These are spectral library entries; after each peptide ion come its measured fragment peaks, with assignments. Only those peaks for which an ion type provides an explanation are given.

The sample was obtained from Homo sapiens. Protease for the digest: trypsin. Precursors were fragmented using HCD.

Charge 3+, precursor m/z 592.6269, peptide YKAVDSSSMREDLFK
120.081 (0.15) (Imm-F)
129.102 (1.00) (y1-H2O)
130.086 (0.13) (y1-NH3)
136.076 (0.28) (Imm-Y)
147.113 (0.21) (y1)
275.139 (0.05) (b2-NH3)
292.165 (0.13) (b2)
294.181 (0.09) (y2)
363.204 (0.05) (b3)
407.266 (0.06) (y3)
538.272 (0.06) (y14+++)
538.605 (0.09) (y14+++ iso1)
600.289 (0.10) (y10++)
657.803 (0.09) (y11++)
658.307 (0.10) (y11++ iso1)
685.301 (0.03) (b12++)
707.338 (0.15) (y12++)
733.852 (0.04) (y13-H2O++)
742.855 (0.57) (y13++)
806.904 (0.06) (y14++)
807.403 (0.07) (y14++ iso1)
1314.603 (0.05) (y11)
Probability correct: 99%

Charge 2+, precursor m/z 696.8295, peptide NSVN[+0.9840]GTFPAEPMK
130.087 (0.03) (y1-NH3)
147.113 (0.04) (y1)
159.113 (0.06) (internal SV-CO)
174.088 (0.23) (a2)
184.072 (0.07) (b2-H2O)
187.108 (0.04) (internal SV)
202.083 (0.39) (b2)
278.152 (0.06) (y2)
283.140 (0.25) (b3-H2O)
284.123 (0.07) (b3-NH3)
298.140 (0.19) (internal PAE)
301.150 (0.23) (b3)
375.207 (0.82) (y3)
399.154 (0.06) (b4-NH3)
416.173 (0.06) (b4)
504.246 (0.04) (y4)
672.340 (1.00) (y6)
819.414 (0.33) (y7)
959.471 (0.06) (y9-H2O)
977.476 (0.54) (y9)
1092.508 (0.75) (y10)
1191.579 (0.16) (y11)
Probability correct: 99%

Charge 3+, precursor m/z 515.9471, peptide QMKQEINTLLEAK
101.071 (0.18) (a1)
102.055 (0.33) (Imm-E)
104.053 (0.12) (Imm-M)
129.102 (0.86) (y1-H2O)
130.086 (0.23) (y1-NH3)
147.113 (0.30) (y1)
187.143 (0.19) (internal TL-CO)
197.128 (0.12) (internal TL-H2O)
200.140 (0.31) (y2-H2O)
201.123 (0.17) (y2-NH3)
215.139 (0.17) (internal TL)
216.097 (0.14) (internal NT)
218.150 (0.84) (y2)
228.134 (0.12) (internal IN)
243.134 (0.17) (internal EI)
258.108 (0.12) (internal QE)
329.181 (0.46) (y3-H2O)
347.192 (0.28) (y3)
370.692 (0.11) (b6-H2O++)
388.200 (0.06) (b3)
428.206 (0.06) (b7-NH3++)
442.268 (0.10) (y4-H2O)
460.277 (1.00) (y4)
478.236 (0.06) (b8-H2O++)
499.238 (0.18) (b4-NH3)
509.945 (0.15) (precursor-H2O+++)
510.277 (0.23) (precursor-NH3+++)
571.312 (0.06) (y10-NH3++)
573.361 (0.57) (y5)
627.287 (0.24) (b5-H2O)
628.277 (0.61) (b5-NH3)
645.303 (0.33) (b5)
674.408 (0.63) (y6)
741.360 (0.21) (b6-NH3)
758.381 (0.10) (b6)
770.436 (0.18) (y7-H2O)
771.432 (0.30) (y7-NH3)
788.450 (0.85) (y7)
Probability correct: 99%

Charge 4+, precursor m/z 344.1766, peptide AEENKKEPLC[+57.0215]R
133.043 (0.04) (Imm-C(cam))
158.092 (0.04) (y1-NH3)
173.092 (0.23) (a2)
175.119 (0.28) (y1)
201.087 (0.13) (b2)
243.144 (0.08) (internal NK)
273.146 (0.30) (y4++)
318.122 (0.24) (y2-NH3)
335.149 (1.00) (y2)
448.233 (0.39) (y3)
465.762 (0.04) (y7++)
528.260 (0.05) (y4-NH3)
545.286 (0.80) (y4)
578.298 (0.03) (y9-H2O++)
656.319 (0.11) (y5-H2O)
674.328 (0.09) (y5)
802.425 (0.05) (y6)
Probability correct: 99%

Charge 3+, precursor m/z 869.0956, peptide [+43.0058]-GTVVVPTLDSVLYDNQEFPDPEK
101.072 (0.17) (Imm-Q)
102.055 (0.13) (Imm-E)
120.081 (0.40) (Imm-F)
129.102 (0.26) (y1-H2O)
130.087 (0.09) (y1-NH3)
136.075 (0.21) (Imm-Y)
147.113 (0.21) (y1)
184.072 (0.14) (b2-H2O)
202.082 (0.28) (b2)
258.144 (0.05) (y2-H2O)
273.154 (0.12) (a3)
283.140 (0.53) (b3-H2O)
301.150 (1.00) (b3)
373.208 (0.46) (y3)
382.211 (0.05) (b4-H2O)
400.218 (0.56) (b4)
427.218 (0.28) (internal PTLD)
514.252 (0.12) (internal PTLDS)
585.286 (0.45) (y5)
732.347 (0.18) (y6)
861.401 (0.09) (y7)
1103.496 (0.12) (y9)
1218.531 (0.13) (y10)
1381.595 (0.23) (y11)
1494.664 (0.23) (y12)
Probability correct: 99%

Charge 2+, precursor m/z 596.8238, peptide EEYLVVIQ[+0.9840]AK
129.102 (0.04) (y1-H2O)
136.075 (0.31) (Imm-Y)
147.112 (0.03) (y1)
185.164 (0.04) (internal LV-CO)
200.139 (0.01) (y2-H2O)
213.159 (0.05) (internal LV)
218.149 (0.13) (y2)
231.097 (0.18) (a2)
241.081 (0.15) (b2-H2O)
249.159 (0.07) (internal YL-CO)
259.092 (0.30) (b2)
277.153 (0.08) (internal YL)
329.182 (0.07) (y3-H2O)
342.202 (0.03) (internal VIQ[+0.9840])
347.191 (0.13) (y3)
376.221 (0.03) (internal YLV)
386.251 (0.03) (y7++)
404.144 (0.37) (b3-H2O)
413.235 (0.01) (internal VIQ[+0.9840]A)
422.154 (0.15) (b3)
460.275 (0.33) (y4)
467.786 (0.06) (y8++)
517.228 (0.46) (b4-H2O)
535.238 (0.05) (b4)
559.344 (0.97) (y5)
587.816 (0.01) (precursor-H2O++)
616.295 (0.21) (b5-H2O)
634.305 (0.03) (b5)
658.412 (1.00) (y6)
715.368 (0.06) (b6-H2O)
733.370 (0.01) (b6)
771.495 (0.45) (y7)
934.558 (0.50) (y8)
Probability correct: 99%